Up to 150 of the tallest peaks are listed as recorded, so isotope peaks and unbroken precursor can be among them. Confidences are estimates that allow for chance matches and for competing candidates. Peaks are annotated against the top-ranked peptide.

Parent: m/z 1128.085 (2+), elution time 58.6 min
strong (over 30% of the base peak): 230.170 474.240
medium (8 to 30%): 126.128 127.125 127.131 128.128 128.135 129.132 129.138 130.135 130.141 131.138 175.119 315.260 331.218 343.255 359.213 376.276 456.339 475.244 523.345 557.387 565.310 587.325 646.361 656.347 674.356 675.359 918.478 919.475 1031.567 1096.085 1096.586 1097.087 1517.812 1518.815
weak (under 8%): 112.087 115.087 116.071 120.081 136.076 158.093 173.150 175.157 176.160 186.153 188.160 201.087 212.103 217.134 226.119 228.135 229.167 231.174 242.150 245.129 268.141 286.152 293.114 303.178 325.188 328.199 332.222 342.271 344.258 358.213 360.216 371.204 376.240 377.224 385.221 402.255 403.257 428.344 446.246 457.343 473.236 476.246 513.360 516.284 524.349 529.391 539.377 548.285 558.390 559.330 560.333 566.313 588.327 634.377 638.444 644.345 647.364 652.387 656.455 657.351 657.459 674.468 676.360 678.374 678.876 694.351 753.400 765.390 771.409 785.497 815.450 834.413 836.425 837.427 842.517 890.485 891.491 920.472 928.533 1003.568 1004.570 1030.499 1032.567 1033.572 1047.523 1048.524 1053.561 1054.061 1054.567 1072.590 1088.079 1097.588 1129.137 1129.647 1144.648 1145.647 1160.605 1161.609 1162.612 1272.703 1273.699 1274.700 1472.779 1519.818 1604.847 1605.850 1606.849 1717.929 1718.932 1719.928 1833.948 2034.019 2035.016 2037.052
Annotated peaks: y1 +R 175.12, y2 +Q 303.18, y4 +YV 565.31, y5 +E 694.35, y6 +A 765.39, y7 +A 836.43, b1 +(+229.16)-E 359.21, b2 +D 474.24, b3 +L 587.33, b4 +S 674.36, b5 +P 771.41, b6 +F 918.48, b7 +I 1031.57, b8 +I 1144.65, b9 +Q 1272.70, y1-NH3 158.09, y2-NH3 286.15, y3-NH3 385.22, y4-NH3 548.29, y9-CH4SO 1047.52, y10-CH4SO 1160.61, y11-CH4SO 1273.70, y13-CH4SO 1517.81, y14-CH4SO 1604.85, y15-CH4SO 1717.93, b4-H2O 656.35, b5-H2O 753.40, b11-H2O 1472.78, a1 331.22, a2 446.25, a3 559.33, a4 646.36, a6 890.49, a7 1003.57, prec-CH4SO^2+ 1096.09, internal AE 201.09, internal PF-CO 217.13, internal VQ 228.14, internal IQ 242.15, internal PF 245.13, internal EY 293.11, internal PFI 358.21, imm R-NH3 112.09, imm F 120.08, imm Y 136.08, intact tag 230.17, tag reporter 126.13, tag reporter 127.13, tag reporter 127.13, tag reporter 128.13, tag reporter 128.14, tag reporter 129.13, tag reporter 129.14, tag reporter 130.14, tag reporter 130.14, tag reporter 131.14, intact tag isotope 231.17, a1 isotope 332.22, b1 isotope 360.22, b2 isotope 475.24, b2 2nd isotope 476.25, a3 isotope 560.33, y4 isotope 566.31, b3 isotope 588.33, a4 isotope 647.36, b4-H2O isotope 657.35, b4 isotope 675.36, b4 2nd isotope 676.36, y7 isotope 837.43, a6 isotope 891.49, b6 isotope 919.48, b6 2nd isotope 920.47, a7 isotope 1004.57, b7 isotope 1032.57, b7 2nd isotope 1033.57, y9-CH4SO isotope 1048.52, prec-CH4SO^2+ isotope 1096.59, prec-CH4SO^2+ 2nd isotope 1097.09, prec-CH4SO^2+ 3rd isotope 1097.59, b8 isotope 1145.65, y10-CH4SO isotope 1161.61, y10-CH4SO 2nd isotope 1162.61, y11-CH4SO isotope 1274.70, y13-CH4SO isotope 1518.82, y13-CH4SO 2nd isotope 1519.82, y14-CH4SO isotope 1605.85, y14-CH4SO 2nd isotope 1606.85, y15-CH4SO isotope 1718.93, y15-CH4SO 2nd isotope 1719.93
Putative IDs:
  (+229.16)-EDLSPFIIQM(+15.99)AAEYVQR (confidence 0.99)
Modifications: a TMT 6/10/11-plex tag on the N-terminus and oxidation on M10
Chemical formula: C98[13C]4H160N23[15N]O31S
Calculated monoisotopic mass: 2254.1507 Da
Matched intensity: 78%
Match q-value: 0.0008
Species: Mus musculus
Order not fixed by the main ion series: Y14-V15

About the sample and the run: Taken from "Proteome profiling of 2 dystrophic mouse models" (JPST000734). Material from Mus musculus was analysed. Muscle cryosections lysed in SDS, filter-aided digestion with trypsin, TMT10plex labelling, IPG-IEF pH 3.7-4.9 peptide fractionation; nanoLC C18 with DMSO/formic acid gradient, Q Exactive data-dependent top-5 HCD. Conditions of this sample: strain: C57BL/6 background; material: tibialis anterior muscle; health: mixed: healthy and Duchenne muscular dystrophy models; multiplexed genotypes: wild type, mdx, mdx52 (3 mice each); fraction: IEF fraction 18. Digestion protease: trypsin. MS instrument: Q Exactive | fragmentation: HCD.